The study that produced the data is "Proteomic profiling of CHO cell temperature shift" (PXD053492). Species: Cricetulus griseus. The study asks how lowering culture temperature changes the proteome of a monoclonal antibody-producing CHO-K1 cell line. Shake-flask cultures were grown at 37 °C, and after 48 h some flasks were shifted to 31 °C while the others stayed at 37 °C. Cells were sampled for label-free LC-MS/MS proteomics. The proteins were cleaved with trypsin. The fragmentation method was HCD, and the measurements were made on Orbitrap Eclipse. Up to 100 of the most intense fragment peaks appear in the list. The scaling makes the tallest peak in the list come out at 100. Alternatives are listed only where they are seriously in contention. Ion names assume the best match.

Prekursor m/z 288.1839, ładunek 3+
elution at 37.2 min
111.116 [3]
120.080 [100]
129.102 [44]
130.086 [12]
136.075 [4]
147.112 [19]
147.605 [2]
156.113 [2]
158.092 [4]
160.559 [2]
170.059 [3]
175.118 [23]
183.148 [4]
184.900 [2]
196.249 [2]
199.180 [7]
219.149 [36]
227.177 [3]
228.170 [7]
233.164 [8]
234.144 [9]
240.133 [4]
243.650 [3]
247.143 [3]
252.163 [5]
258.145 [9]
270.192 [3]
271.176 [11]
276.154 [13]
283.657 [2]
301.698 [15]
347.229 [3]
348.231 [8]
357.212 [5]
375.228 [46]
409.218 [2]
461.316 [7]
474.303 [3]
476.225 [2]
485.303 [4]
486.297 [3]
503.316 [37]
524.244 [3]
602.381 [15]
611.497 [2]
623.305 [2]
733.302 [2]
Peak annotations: 120.080 is imm. F | 375.228 is y3 | 129.102 is y1-18 | 503.316 is y4 | 219.149 is internal-FV-28 | 147.112 is y1 | 602.381 is y5 | 301.698 is y5^2 | 276.154 is y2 | 130.086 is y1-17 | 258.145 is y2-18 | 233.164 is a2 | 228.170 is internal-VK | 357.212 is y3-18 | 252.163 is y4^2 | 485.303 is y4-18 | 247.143 is internal-FV | 243.650 is y4-17^2 | 474.303 is internal-FVKV | 486.297 is y4-17
Candidate sequences:
1. LFVKVEK (very strong, 99%)
Molecular formula: C42H71N9O10
Matched intensity: 76%